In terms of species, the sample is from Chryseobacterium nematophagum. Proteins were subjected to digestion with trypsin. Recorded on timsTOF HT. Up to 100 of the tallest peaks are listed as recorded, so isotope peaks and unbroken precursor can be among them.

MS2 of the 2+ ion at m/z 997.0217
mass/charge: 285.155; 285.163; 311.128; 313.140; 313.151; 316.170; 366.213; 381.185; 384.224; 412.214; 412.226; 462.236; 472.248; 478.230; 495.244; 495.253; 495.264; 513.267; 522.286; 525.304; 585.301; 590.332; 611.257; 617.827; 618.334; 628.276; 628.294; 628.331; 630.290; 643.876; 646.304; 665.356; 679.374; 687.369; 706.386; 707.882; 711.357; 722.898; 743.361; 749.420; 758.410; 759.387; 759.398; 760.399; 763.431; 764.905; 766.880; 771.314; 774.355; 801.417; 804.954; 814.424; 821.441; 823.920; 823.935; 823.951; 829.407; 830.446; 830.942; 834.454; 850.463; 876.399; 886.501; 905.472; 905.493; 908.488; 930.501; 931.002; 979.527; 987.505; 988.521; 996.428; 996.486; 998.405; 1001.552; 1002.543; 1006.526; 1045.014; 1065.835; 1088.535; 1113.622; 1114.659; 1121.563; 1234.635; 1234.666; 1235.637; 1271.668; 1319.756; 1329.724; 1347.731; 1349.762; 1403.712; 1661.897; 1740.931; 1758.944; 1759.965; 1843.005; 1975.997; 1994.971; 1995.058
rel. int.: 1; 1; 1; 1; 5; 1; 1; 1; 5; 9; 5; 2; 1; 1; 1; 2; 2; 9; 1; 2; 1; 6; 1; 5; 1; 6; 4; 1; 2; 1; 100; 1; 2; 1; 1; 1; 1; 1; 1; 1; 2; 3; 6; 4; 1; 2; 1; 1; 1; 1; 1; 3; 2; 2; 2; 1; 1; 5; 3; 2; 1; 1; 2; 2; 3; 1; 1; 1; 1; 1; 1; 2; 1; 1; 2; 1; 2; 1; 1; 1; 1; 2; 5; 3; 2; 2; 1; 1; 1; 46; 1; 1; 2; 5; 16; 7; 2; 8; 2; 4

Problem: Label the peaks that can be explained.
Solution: [(646.304, "y6"), (759.387, "y7 +I"), (987.505, "y9 +DL"), (1088.535, "y10 +T"), (1403.712, "y13 +PFA"), (462.236, "b4"), (590.332, "b5 +K"), (834.454, "b7 +PF"), (905.493, "b8 +A"), (1006.526, "b9 +T"), (1121.563, "b10 +D"), (1234.635, "b11 +L"), (617.827, "b11 2+"), (1347.731, "b12 +I"), (722.898, "b13 2+ +P"), (830.446, "b15 2+ +TN"), (1758.944, "b16 +V"), (930.501, "b17 2+ +T"), (628.294, "y6-H2O"), (814.424, "y15-H2O 2+"), (495.253, "b9-NH3 2+"), (1329.724, "b12-H2O"), (665.356, "b12-H2O 2+"), (764.905, "b14-NH3 2+"), (821.441, "b15-H2O 2+"), (1740.931, "b16-H2O"), (313.151, "internal PTN"), (513.267, "internal PTNVT"), (618.334, "b11 2+ iso1"), (830.942, "b15 2+ iso1"), (931.002, "b17 2+ iso1"), (1235.637, "b11 iso1")]

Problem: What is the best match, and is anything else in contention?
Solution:
* FSLNKPFATDLIPTNVTD, probability 0.99

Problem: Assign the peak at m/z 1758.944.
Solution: m/z 1758.944 corresponds to b16, i.e. the first 16 residues (FSLNKPFATDLIPTNV), charge 1+.

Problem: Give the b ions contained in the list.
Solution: b4, b5, b7, b8, b9, b10, b11, b12, b13, b15, b16 and b17.

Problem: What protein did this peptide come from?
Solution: Porin (D1632_09440, A0A3M7LCQ2), residues 208 to 225 (not unique: other genes encoding it, 1).

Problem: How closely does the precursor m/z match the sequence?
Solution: Computed m/z 997.0175, giving +4.2 ppm error.